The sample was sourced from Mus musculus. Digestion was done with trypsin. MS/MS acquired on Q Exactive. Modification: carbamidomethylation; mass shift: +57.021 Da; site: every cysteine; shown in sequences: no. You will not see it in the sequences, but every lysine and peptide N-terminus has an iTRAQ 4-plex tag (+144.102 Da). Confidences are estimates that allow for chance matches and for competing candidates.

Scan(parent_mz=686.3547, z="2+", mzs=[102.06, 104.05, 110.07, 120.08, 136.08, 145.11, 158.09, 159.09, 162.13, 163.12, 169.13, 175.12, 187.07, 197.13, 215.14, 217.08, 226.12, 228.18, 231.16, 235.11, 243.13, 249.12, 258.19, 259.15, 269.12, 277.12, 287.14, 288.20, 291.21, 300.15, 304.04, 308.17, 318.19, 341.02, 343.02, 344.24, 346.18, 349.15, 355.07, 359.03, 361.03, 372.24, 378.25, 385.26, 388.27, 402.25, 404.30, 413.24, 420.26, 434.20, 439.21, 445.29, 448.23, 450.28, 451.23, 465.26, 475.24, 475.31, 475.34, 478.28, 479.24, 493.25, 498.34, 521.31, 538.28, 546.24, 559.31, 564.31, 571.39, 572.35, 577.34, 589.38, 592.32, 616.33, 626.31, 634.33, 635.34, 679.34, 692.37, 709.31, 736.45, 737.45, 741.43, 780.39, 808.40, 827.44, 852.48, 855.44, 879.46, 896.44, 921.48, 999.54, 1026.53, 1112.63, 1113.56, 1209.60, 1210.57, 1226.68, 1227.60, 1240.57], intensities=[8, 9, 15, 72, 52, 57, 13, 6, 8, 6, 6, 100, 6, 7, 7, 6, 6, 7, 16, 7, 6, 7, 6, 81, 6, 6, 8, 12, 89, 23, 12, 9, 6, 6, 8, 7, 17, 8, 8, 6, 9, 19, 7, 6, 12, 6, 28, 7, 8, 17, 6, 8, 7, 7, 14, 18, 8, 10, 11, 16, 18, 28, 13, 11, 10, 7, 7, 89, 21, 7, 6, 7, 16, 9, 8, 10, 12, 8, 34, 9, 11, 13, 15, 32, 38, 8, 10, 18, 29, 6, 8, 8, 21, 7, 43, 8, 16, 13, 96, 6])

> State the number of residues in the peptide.
Its length is 10 residues.

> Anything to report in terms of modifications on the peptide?
No reportable modification.

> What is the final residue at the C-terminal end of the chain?
Arginine (R).

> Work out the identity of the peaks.
y1+ = 175.12, y4+ = 564.31, b1+ = 259.15, immonium F = 120.08, whole tag = 145.11, y9+ = 1113.56, b6+ = 808.40, y6+ = 780.39, y7+ = 879.46, b3+ = 493.25, y8+ = 1026.53, a3+ = 465.26, y3-NH3+ = 434.20, b2+ = 346.18, b4+ = 592.32, a1+ = 231.16, y3+ = 451.23, y1-NH3+ = 158.09, b3-H2O+ = 475.24, y5+ = 679.34, b7+ = 921.48, immonium E = 102.06, y2-NH3+ = 287.14, int. FE-CO = 249.12, int. SF = 235.11, int. FE = 277.12, int. TD = 217.08, a2+ = 318.19

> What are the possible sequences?
NSFVTDIFER, 0.99

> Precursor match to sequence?
Expected m/z 686.3549; deviation -0.3 ppm.